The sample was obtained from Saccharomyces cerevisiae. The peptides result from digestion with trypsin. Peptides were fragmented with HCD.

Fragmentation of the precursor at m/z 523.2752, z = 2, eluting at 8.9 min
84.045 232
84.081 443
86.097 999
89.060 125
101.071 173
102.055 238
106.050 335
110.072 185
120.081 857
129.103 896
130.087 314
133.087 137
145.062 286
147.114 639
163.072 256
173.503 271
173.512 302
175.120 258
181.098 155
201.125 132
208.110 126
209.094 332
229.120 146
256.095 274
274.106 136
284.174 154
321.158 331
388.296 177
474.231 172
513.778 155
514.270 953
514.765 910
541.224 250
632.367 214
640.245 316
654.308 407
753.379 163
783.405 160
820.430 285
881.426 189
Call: QPGMEDLKK (confident)
PTMs: none
Backbone bonds with an ion: 4 of 8
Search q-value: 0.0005
Taxon: Saccharomyces cerevisiae
Neutral mass: 1044.536 Da
Fragment ions: y1 147.11 | y3 388.30 | y5 632.37 | y7 820.43 | y1-H2O 129.10 | y1-NH3 130.09 | b2-H2O 208.11 | b2-NH3 209.09 | b6-H2O 640.25 | b8-H2O 881.43 | a1 101.07 | p-H2O++ 514.27 | p-NH3++ 514.77 | DL-CO internal 201.13 | DL internal 229.12 | immonium E-H2O 84.05 | immonium K-NH3 84.08 | immonium L/I 86.10 | immonium E 102.06